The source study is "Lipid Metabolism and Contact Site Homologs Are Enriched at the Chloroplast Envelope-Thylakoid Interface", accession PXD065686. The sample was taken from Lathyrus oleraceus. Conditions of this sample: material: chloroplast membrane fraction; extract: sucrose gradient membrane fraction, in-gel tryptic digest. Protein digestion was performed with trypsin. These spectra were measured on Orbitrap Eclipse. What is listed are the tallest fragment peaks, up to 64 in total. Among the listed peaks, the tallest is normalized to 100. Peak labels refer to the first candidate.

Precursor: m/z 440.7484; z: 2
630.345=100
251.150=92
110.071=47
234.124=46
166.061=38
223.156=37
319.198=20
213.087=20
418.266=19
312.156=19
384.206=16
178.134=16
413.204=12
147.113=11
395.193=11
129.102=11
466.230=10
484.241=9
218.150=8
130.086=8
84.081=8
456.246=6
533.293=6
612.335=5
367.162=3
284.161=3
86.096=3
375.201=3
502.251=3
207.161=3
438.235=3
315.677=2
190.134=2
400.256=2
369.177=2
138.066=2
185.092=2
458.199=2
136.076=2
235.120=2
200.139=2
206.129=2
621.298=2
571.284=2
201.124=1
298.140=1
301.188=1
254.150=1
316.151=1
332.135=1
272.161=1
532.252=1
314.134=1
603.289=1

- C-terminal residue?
  Lysine [K].

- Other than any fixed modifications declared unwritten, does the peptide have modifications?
  Negative.

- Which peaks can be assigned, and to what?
  630.345 = y6; 251.150 = b2; 110.071 = immonium H; 223.156 = a2; 319.198 = y3; 213.087 = internal-PD; 418.266 = y4; 312.156 = internal-PDV; 384.206 = y7^2; 413.204 = internal-PDVT; 147.113 = y1; 129.102 = y1-18; 484.241 = internal-PDVTA; 218.150 = y2; 130.086 = y1-17; 84.081 = immonium K-17; 533.293 = y5; 612.335 = y6-18; 86.096 = immonium L/I; 375.201 = y7-18^2; 315.677 = y6^2; 400.256 = y4-18; 185.092 = internal-PD-28; 235.120 = internal-HP; 200.139 = y2-18; 201.124 = y2-17; 298.140 = internal-DVT-18; 301.188 = y3-18; 254.150 = internal-VTA-18; 316.151 = internal-DVT; 272.161 = internal-VTA

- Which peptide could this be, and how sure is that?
  LHPDVTAK
Estimated confidence: 99%

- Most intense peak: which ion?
  m/z 630.345 represents y6, namely the last 6 residues (PDVTAK), charge 1+.

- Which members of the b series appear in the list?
  b2.

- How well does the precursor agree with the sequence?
  Calculated m/z 440.7480 implies an error of +0.9 ppm.

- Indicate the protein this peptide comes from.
  Large ribosomal subunit protein bL9c (RPL9, P11894, Pisum sativum), residues 179 to 186; the same sequence is also encoded elsewhere (other genes: 1).